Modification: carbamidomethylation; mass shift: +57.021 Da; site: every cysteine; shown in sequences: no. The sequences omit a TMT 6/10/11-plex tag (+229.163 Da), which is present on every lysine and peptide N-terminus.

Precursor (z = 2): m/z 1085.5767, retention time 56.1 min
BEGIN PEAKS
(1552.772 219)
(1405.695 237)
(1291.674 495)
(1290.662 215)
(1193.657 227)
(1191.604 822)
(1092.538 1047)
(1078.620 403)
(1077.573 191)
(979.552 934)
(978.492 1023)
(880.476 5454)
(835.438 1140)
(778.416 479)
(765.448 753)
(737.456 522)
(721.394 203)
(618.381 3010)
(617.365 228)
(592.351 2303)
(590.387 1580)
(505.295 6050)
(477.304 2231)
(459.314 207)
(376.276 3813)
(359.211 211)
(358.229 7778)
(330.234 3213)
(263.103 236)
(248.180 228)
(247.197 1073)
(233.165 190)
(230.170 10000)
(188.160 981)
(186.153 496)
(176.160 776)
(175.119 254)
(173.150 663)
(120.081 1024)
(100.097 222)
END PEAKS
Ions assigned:
m/z 376.276: y1
m/z 592.351: y3
m/z 721.394: y4
m/z 778.416: y5
m/z 835.438: y6
m/z 978.492: y7
m/z 1092.538: y8
m/z 1191.604: y9
m/z 1290.662: y10
m/z 1405.695: y11
m/z 1552.772: y12
m/z 358.229: b1
m/z 505.295: b2
m/z 618.381: b3
m/z 765.448: b4
m/z 880.476: b5
m/z 979.552: b6
m/z 1078.620: b7
m/z 330.234: a1
m/z 477.304: a2
m/z 590.387: a3
m/z 737.456: a4
m/z 263.103: internal FD
m/z 120.081: F immonium
m/z 230.170: cleaved tag
Peptide call: QFIFDVVNE[Methyl]GGESEK [90%]
Modified residues: methylation on E9
Calculated mass: 2169.1359 Da
Intensity explained: 89%
Backbone bonds with an ion: 13 of 14
Source protein: Ryanodine receptor 1 (Ryr1, E9PZQ0)
Residues: 4219-4233
Organism: Mus musculus
Observed mass: 2169.139 Da

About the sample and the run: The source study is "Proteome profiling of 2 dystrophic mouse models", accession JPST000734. The sample material stems from Mus musculus. Sample conditions: strain: C57BL/6 background; material: tibialis anterior muscle; health: mixed: healthy and Duchenne muscular dystrophy models; time: 80 weeks of age; multiplexed genotypes: wild type, mdx, mdx52 (3 mice each); fraction: IEF fraction 30. Protease for the digest: trypsin. Precursors were fragmented using HCD; instrument: Q Exactive.